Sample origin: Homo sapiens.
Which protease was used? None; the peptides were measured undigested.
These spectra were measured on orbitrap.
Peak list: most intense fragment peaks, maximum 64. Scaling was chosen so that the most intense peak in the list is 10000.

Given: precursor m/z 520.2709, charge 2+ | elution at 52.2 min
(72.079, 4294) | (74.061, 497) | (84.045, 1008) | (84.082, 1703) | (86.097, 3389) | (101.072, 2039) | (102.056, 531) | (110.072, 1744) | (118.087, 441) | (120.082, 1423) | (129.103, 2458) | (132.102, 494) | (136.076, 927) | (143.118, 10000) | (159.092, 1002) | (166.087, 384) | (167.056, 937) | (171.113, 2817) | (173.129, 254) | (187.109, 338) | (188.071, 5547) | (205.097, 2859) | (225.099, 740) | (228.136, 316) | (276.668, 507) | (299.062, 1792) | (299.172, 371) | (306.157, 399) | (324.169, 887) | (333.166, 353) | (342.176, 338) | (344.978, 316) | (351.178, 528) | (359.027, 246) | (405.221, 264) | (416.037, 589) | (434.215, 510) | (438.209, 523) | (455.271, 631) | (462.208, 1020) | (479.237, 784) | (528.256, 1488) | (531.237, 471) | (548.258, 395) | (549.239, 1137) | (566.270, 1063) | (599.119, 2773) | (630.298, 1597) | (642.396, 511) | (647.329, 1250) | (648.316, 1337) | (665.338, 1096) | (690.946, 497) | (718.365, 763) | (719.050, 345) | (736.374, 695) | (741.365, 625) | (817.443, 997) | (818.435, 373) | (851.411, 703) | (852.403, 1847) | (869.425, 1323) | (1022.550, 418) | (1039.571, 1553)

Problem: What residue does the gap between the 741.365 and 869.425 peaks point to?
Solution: It works out to 128.060, which fits glutamine (Q) (residue mass 128.059).

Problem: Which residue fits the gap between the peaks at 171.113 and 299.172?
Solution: gap=128.059; residue=glutamine (Q); residue mass=128.059

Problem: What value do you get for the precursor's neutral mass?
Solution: 1038.527 Da, i.e. (m/z − 1.00728) × 2.

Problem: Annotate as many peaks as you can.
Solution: 205.10 y1+ +W, 528.26 y4+ +HSV, 741.37 y6+ +NV, 869.43 y7+ +Q, 171.11 b2+ +AV, 299.17 b3+ +Q, 736.37 b7+, 851.41 y7-H2O+, 852.40 y7-NH3+, 718.37 b7-H2O+, 143.12 a2+, 306.16 int. VHS-H2O, 324.17 int. VHS, 342.18 int. VQN, 351.18 int. NVH, 438.21 int. NVHS, 479.24 int. QNVH, 84.05 imm Q-NH3, 101.07 imm Q, 110.07 imm H, 159.09 imm W

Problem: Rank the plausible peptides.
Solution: AVQNVHSVW (high)

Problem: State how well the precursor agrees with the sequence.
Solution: That is an error of +2.5 ppm, since the calculated m/z is 520.2696.

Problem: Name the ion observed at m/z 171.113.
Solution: At m/z 171.113 the ion is b2+, which denotes the first 2 residues (AV), charge 1+.

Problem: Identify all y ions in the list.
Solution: y1, y4, y6 and y7.